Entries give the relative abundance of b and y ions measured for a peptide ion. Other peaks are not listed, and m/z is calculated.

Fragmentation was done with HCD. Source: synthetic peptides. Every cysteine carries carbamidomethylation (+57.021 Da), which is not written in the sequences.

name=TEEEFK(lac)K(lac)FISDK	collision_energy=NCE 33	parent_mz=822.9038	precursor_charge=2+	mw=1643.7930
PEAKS
147.113 26% [y1]
231.098 95% [b2]
262.140 22% [y2]
349.172 100% [y3]
360.140 26% [b3]
462.256 41% [y4]
489.183 15% [b4]
505.282 4% [y7++]
578.816 7% [y8++]
609.324 68% [y5]
809.440 74% [y6]
836.367 4% [b6]
1009.556 52% [y7]
1036.483 4% [b7]
1156.625 58% [y8]
1285.667 31% [y9]
1414.710 28% [y10]

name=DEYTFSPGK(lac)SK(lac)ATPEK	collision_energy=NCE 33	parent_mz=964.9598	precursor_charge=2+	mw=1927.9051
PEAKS
147.113 38% [y1]
245.077 100% [b2]
373.208 89% [y3]
408.140 40% [b3]
593.819 24% [y10++]
832.441 22% [y7]
1186.631 84% [y10]
1273.663 31% [y11]

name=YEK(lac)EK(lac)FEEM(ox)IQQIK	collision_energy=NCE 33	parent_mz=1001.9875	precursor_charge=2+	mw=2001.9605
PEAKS
147.113 25% [y1]
260.197 25% [y2]
293.113 21% [b2]
388.255 40% [y3]
493.229 100% [b3]
516.314 47% [y4]
622.272 20% [b4]
629.398 23% [y5]
776.433 9% [y6]
822.388 16% [b5]
905.476 28% [y7]
1034.519 31% [y8]
1181.587 53% [y9]
1381.703 30% [y10]
1510.746 19% [y11]

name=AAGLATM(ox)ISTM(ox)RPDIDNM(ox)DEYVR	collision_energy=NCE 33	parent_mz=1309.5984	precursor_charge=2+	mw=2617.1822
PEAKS
175.119 100% [y1]
437.251 67% [y3]
566.293 100% [y4]
942.399 42% [y7]
1236.608 85% [b12]

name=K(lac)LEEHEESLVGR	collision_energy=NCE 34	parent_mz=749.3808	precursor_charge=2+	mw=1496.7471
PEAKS
175.119 98% [y1]
314.207 10% [b2]
331.209 23% [y3]
531.325 50% [y5]
660.367 57% [y6]
789.410 100% [y7]

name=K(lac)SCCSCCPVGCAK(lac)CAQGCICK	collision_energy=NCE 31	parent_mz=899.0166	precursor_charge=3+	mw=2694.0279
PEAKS
147.113 100% [y1]
288.155 66% [b2]
634.283 18% [y10++]
765.338 16% [y6]
792.344 10% [y13++]
836.375 8% [y7]
920.885 36% [y15++]
1015.310 18% [b7]
1044.417 11% [y17++]
1112.363 6% [b8]
1427.590 15% [y11]
1859.667 44% [b14]

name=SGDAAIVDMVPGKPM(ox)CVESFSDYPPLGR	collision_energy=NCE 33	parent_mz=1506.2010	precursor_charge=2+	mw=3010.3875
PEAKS
175.119 9% [y1]
232.140 5% [y2]
260.088 6% [b3]
331.125 11% [b4]
402.162 53% [b5]
442.277 11% [y4]
515.246 45% [b6]
539.330 47% [y5]
614.314 20% [b7]
702.393 100% [y6]
729.341 26% [b8]
860.382 21% [b9]
904.452 5% [y8]
959.450 6% [b10]
1051.521 5% [y9]
1138.553 11% [y10]

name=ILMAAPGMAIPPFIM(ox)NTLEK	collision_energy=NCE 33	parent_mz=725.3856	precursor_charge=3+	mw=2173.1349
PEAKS
147.113 14% [y1]
227.175 19% [b2]
276.155 9% [y2]
358.216 6% [b3]
389.239 4% [y3]
429.253 5% [b4]
490.287 2% [y4]
500.290 15% [b5]
506.263 2% [y8++]
554.789 26% [y9++]
597.343 1% [b6]
603.315 100% [y10++]
604.330 33% [y5]
654.364 19% [b7]
751.365 10% [y6]
785.405 20% [b8]
856.442 18% [b9]
864.450 14% [y7]
969.526 3% [b10]
1011.518 9% [y8]
1108.571 24% [y9]
1205.623 68% [y10]